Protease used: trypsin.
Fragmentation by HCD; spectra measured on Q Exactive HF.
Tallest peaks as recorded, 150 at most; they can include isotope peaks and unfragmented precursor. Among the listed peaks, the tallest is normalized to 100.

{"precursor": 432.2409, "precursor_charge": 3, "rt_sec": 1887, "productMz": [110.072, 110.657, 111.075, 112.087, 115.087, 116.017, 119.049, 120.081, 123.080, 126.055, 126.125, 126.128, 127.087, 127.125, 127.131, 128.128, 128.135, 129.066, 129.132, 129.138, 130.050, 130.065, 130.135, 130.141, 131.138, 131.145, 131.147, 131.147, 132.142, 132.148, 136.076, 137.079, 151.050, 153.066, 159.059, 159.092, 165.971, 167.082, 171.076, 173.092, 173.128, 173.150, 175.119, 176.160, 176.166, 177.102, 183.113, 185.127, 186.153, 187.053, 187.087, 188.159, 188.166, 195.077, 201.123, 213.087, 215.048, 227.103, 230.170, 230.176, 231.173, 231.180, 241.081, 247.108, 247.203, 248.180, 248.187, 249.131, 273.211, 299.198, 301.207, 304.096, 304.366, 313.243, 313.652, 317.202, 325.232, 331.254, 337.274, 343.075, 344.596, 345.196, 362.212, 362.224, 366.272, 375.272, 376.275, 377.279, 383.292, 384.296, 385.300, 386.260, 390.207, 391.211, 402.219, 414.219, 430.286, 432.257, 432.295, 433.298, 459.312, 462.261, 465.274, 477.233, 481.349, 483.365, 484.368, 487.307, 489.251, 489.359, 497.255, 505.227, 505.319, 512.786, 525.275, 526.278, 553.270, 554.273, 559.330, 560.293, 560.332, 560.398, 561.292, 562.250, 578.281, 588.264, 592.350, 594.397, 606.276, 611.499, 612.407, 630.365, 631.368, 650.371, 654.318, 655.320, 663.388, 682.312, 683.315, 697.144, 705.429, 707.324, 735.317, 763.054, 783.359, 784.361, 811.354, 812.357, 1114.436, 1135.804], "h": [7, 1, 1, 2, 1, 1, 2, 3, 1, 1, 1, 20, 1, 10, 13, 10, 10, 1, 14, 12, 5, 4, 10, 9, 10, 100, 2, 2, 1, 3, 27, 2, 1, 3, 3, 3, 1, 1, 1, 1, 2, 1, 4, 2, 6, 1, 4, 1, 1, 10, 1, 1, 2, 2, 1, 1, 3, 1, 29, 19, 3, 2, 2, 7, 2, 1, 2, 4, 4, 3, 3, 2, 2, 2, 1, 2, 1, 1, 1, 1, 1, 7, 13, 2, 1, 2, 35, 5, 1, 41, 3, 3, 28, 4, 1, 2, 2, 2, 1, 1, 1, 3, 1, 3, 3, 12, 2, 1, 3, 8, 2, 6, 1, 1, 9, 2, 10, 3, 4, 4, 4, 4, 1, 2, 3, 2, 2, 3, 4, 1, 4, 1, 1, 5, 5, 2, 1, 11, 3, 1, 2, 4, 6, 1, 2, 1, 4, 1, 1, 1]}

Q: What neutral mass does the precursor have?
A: Mass (neutral) 1293.701 Da, computed as (m/z − 1.00728) × 3.

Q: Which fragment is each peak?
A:
376.275 → y_1 +K(tmt)
489.359 → y_2 +L
560.398 → y_3 +A
345.196 → b_1 +(tmt)-D
505.227 → b_2 +C(cam)
606.276 → b_3 +T
735.317 → b_4 +E
588.264 → b_3-H2O
317.202 → a_1
477.233 → a_2
578.281 → a_3
707.324 → a_4
230.170 → intact tag
126.125 → reporter ion
126.128 → reporter ion
127.125 → reporter ion
127.131 → reporter ion
128.128 → reporter ion
128.135 → reporter ion
129.132 → reporter ion
129.138 → reporter ion
130.135 → reporter ion
130.141 → reporter ion
131.138 → reporter ion
131.145 → reporter ion
131.147 → reporter ion
131.147 → reporter ion
231.173 → intact tag 13C
377.279 → y_1 13C

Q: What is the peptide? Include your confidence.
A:
- (tmt)-DC(cam)TEALK(tmt)	0.98